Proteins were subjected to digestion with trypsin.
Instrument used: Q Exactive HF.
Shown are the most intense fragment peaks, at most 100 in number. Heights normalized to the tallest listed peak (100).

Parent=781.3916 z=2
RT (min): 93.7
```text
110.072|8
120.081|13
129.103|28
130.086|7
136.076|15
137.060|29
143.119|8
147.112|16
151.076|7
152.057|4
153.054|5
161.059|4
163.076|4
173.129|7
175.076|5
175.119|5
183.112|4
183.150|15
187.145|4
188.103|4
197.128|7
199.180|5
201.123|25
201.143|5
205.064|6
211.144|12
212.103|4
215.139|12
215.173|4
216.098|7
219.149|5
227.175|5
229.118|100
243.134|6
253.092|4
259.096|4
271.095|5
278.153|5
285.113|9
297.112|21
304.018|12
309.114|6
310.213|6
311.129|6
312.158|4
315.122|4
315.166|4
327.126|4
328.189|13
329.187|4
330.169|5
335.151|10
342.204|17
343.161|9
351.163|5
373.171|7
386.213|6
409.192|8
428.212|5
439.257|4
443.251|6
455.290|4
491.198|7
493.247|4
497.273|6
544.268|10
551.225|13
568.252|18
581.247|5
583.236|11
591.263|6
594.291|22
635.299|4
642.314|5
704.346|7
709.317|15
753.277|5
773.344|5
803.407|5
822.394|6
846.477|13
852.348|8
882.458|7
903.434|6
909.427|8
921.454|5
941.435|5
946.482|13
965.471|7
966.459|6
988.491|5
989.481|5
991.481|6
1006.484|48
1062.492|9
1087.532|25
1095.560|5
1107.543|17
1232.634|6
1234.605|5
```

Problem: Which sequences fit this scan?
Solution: VEVFPSAQLVDDDK (0.99)

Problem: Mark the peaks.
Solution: 147.112 (y1) | 591.263 (y5) | 704.346 (y6) | 903.434 (y8) | 1087.532 (y10) | 544.268 (y10^2+) | 1234.605 (y11) | 229.118 (b2) | 328.189 (b3) | 129.103 (y1-18) | 130.086 (y1-17) | 201.123 (a2) | 497.273 (internal PSAQL) | 120.081 (imm(F))

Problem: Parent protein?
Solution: C4-dicarboxylate-binding periplasmic protein (HCBAA847_1063, A0AAI8MML4), residues 66 to 79 (not unique: other genes encoding it, 1).

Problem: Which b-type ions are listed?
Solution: b2 and b3.

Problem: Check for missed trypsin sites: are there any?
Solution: The peptide contains none.